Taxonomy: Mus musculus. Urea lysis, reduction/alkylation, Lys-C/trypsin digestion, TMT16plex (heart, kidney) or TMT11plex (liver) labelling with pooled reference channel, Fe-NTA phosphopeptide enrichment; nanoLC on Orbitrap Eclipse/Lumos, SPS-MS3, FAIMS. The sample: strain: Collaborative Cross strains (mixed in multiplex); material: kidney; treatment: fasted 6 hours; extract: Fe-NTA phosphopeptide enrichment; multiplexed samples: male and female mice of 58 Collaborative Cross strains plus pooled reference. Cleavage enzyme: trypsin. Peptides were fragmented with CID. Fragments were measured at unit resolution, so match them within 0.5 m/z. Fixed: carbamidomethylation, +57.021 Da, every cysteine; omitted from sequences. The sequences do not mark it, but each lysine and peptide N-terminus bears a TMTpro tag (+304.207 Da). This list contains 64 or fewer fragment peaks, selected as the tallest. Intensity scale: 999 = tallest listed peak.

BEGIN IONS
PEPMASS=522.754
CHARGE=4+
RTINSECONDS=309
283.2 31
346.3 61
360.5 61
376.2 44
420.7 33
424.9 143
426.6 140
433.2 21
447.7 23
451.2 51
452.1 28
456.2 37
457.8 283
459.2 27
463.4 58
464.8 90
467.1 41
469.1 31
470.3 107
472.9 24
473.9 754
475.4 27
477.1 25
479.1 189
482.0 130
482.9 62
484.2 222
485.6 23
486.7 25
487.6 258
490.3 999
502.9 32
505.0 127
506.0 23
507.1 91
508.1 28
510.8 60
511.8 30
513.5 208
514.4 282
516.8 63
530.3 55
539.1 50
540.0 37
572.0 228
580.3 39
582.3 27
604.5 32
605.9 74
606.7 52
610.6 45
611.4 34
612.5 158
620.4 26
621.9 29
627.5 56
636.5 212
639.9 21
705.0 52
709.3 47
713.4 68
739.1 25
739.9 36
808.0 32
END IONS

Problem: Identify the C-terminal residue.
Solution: Arginine (R).

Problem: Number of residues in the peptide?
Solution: It has 16 residues.

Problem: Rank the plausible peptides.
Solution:
- AHS[Phospho]HEDASRPAATPTR: high, 95%

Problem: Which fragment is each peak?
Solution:
y7	713.4
y9++	479.1
y10++	514.4
y11++	572.0
y12++	636.5
b1	376.2
b5++	473.9
b3-H3PO4	582.3
b5-H3PO4++ or y12+++	424.9

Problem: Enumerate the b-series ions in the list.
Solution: b1 and b5.

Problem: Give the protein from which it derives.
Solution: Signal-induced proliferation-associated protein 1 (Sipa1, P46062), residues 70 to 85.

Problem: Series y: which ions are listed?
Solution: y7, y9, y10, y11 and y12.

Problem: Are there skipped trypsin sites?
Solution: It has none.